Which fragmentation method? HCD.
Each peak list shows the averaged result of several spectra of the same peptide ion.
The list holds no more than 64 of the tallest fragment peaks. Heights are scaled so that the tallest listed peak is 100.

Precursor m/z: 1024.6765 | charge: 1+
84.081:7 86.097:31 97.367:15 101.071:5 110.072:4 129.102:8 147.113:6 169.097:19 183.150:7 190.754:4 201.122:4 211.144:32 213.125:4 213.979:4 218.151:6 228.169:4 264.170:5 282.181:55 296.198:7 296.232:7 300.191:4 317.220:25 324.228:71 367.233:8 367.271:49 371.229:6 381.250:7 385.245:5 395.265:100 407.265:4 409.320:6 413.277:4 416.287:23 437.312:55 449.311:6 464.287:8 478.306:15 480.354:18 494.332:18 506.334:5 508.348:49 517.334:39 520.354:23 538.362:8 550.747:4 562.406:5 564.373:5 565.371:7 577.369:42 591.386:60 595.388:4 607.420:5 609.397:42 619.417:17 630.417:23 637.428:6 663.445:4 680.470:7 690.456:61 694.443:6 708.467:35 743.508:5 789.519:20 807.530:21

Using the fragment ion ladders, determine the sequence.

For precursor m/z 1024.6765 and charge 1+: neutral mass 1023.669 Da.

y-ion ladder, read starting at the C-terminus, from H2O plus a proton (19.018):
y1 147.113: +128.095 = K
y2 218.151: +71.038 = A
y3 317.220: +99.069 = V
y4 416.287: +99.067 = V
y5 517.334: +101.047 = T
y6 630.417: +113.083 = L/I
y7 743.508: +113.091 = L/I
Step from the final y ion to the whole peptide (MH+): 281.17 = an open gap

b ions read from the N-terminal end; the starting point is a proton (1.007):
b2 169.097: +168.090 = a gap, perhaps A + P
b3 282.181: +113.084 = L/I
b4 395.265: +113.084 = L/I
b5 508.348: +113.083 = L/I
b6 609.397: +101.049 = T
b7 708.467: +99.070 = V
b8 807.530: +99.063 = V
From the final b ion to the whole peptide (MH+ minus water): 199.14 = a gap, perhaps A + K

Combined: [gap 168.090]LLLTVVAK. These steps give only the mass of each gap. Any L could be I.

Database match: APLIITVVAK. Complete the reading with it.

The gap of 168.090 is AP, calculated 168.090.
Peptide mass: 1023.669 Da (calculated).

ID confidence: 99%
Fragment ions: 84.081 -> immonium K-NH3 | 86.097 -> immonium L/I | 129.102 -> y1-H2O | 147.113 -> y1 | 169.097 -> b2 | 183.150 -> internal PL-CO | 201.122 -> internal TV | 211.144 -> internal PL | 218.151 -> y2 | 282.181 -> b3 | 300.191 -> internal TVV | 317.220 -> y3 | 324.228 -> internal PLI | 367.271 -> a4 | 371.229 -> internal TVVA | 395.265 -> b4 | 413.277 -> internal ITVV | 416.287 -> y4 | 437.312 -> internal PLII | 480.354 -> a5 | 508.348 -> b5 | 517.334 -> y5 | 538.362 -> internal PLIIT | 591.386 -> b6-H2O | 609.397 -> b6 | 630.417 -> y6 | 637.428 -> internal PLIITV | 680.470 -> a7 | 690.456 -> b7-H2O | 708.467 -> b7 | 743.508 -> y7 | 789.519 -> b8-H2O | 807.530 -> b8